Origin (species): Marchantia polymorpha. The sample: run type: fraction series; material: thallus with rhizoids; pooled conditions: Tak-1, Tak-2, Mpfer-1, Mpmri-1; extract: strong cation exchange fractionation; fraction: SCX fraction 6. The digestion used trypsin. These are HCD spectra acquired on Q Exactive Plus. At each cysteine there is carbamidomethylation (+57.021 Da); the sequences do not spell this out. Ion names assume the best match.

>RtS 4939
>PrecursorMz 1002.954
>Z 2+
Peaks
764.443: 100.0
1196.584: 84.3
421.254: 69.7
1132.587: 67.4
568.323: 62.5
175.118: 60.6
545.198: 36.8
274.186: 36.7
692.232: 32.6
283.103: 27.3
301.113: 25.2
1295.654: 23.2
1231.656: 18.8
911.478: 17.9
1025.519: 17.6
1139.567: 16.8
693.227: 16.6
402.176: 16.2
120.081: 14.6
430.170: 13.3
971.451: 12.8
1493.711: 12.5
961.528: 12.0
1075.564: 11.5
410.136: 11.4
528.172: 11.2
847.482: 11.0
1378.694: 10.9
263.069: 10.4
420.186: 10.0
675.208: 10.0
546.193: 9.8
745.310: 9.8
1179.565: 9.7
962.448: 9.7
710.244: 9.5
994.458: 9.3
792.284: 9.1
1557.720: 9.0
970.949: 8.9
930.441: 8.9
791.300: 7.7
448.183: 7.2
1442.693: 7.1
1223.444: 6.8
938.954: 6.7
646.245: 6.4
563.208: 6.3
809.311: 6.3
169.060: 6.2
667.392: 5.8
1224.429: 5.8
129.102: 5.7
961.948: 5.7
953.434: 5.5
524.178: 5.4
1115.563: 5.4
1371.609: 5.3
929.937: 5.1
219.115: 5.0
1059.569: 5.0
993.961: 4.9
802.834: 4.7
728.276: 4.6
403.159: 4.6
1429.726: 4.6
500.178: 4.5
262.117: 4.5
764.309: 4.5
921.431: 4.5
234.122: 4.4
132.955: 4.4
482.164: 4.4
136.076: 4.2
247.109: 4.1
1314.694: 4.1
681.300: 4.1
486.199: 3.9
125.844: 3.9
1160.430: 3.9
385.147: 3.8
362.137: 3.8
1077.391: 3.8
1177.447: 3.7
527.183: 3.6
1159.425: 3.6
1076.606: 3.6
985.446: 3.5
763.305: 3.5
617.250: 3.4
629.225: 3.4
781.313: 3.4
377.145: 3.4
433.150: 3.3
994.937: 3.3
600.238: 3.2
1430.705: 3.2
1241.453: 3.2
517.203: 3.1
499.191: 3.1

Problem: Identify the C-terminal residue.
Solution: Arginine, symbol R.

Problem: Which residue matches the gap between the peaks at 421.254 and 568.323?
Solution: The spacing comes out at 147.069. That corresponds to phenylalanine (F), residue mass 147.068.

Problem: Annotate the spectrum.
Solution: 175.118 -> y1 +R, 274.186 -> y2 +V, 421.254 -> y3 +F, 568.323 -> y4 +F, 667.392 -> y5 +V, 764.443 -> y6 +P, 911.478 -> y7 +M(+15.99), 1025.519 -> y8 +N, 1139.567 -> y9 +N, 1196.584 -> y10 +G, 1295.654 -> y11 +V, 1442.693 -> y12 +M(+15.99), 1557.720 -> y13 +D, 301.113 -> b3 +EGN, 448.183 -> b4 +F, 563.208 -> b5 +D, 710.244 -> b6 +M(+15.99), 809.311 -> b7 +V, 1241.453 -> b11, 847.482 -> y7-CH4SO, 961.528 -> y8-CH4SO, 1075.564 -> y9-CH4SO, 1132.587 -> y10-CH4SO, 1179.565 -> y10-NH3, 1231.656 -> y11-CH4SO, 1378.694 -> y12-CH4SO, 1493.711 -> y13-CH4SO, 169.060 -> b2-H2O, 283.103 -> b3-H2O, 430.170 -> b4-H2O, 545.198 -> b5-H2O, 646.245 -> b6-CH4SO, 692.232 -> b6-H2O, 745.310 -> b7-CH4SO, 791.300 -> b7-H2O, 792.284 -> b7-NH3, 1077.391 -> b10-NH3, 1177.447 -> b11-CH4SO, 1223.444 -> b11-H2O, 1224.429 -> b11-NH3, 420.186 -> a4, 781.313 -> a7, 970.949 -> precursor-CH4SO++, 219.115 -> internal M(+15.99)V-CO, 234.122 -> internal NF-CO, 247.109 -> internal M(+15.99)V, 262.117 -> internal NF, 263.069 -> internal DM(+15.99), 362.137 -> internal DM(+15.99)V, 377.145 -> internal NFD, 410.136 -> internal FDM(+15.99), 433.150 -> internal GNNM(+15.99), 524.178 -> internal NFDM(+15.99), 120.081 -> Imm-F, 971.451 -> precursor-CH4SO++ isotope

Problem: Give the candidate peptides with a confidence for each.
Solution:
  EGNFDM(+15.99)VGNNM(+15.99)PVFFVR (secure)